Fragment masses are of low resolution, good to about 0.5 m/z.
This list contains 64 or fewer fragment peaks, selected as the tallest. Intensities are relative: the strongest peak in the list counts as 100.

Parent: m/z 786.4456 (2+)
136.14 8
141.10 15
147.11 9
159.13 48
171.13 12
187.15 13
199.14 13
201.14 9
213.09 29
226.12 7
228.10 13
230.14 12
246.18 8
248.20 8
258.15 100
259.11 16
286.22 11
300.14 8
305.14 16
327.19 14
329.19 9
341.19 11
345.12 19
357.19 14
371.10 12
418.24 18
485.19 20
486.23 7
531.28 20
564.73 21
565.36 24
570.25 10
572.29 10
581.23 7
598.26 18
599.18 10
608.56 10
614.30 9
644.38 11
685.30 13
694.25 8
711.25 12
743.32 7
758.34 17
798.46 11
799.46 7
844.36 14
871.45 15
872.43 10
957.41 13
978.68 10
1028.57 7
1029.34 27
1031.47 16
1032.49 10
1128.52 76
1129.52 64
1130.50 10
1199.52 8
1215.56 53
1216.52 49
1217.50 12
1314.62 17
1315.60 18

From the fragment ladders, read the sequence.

The precursor appears at m/z 786.4456 with charge 2+; its neutral mass is 1570.877 Da.

For the y series, read from the C-terminus and start from water plus a proton (19.018):
y1 147.11: +128.09 = K/Q
y2 248.20: +101.09 = T
y3 305.14: +56.94 = G
y4 418.24: +113.10 = L/I
y5 531.28: +113.04 = L/I
y6 644.38: +113.10 = L/I
y7 758.34: +113.96 = N
y8 871.45: +113.11 = L/I
y9 1031.47: +160.02 = C(+57.02)
y10 1128.52: +97.05 = P
y11 1215.56: +87.04 = S
y12 1314.62: +99.06 = V
From the last y ion to the intact peptide (MH+): 257.26 = a gap that could be A + W, or C(+57.02) + P, or E + K/Q, or R + T

b series from the N-terminal end, starting value H+ (1.007):
b2 159.13: +158.12 = a gap that could be A + S, or G + T
b3 258.15: +99.02 = V
b4 357.19: +99.04 = V

Combined: {158.12}VVSPC(+57.02)LNLLLGT(K/Q). These steps give only the mass of each gap. Each L may be isoleucine.

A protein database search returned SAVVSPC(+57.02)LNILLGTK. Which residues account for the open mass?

The gap of 158.12 is SA, calculated 158.069.
Its calculated mass is 1570.875 Da, and the precursor gives 1570.877.

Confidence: 99%
Peak identities:
y1	147.11
b2	159.13
a3 or y2-H2O	230.14
y2	248.20
b3	258.15
y3	305.14
a4	329.19
b4	357.19
y4	418.24
y5	531.28
y10(2+)	564.73
y6	644.38
y14(2+)	743.32
y7	758.34
y8	871.45
y8 iso1	872.43
y9	1031.47
y9 iso1	1032.49
y10	1128.52
y10 iso1	1129.52
y11	1215.56
y11 iso1	1216.52
y12	1314.62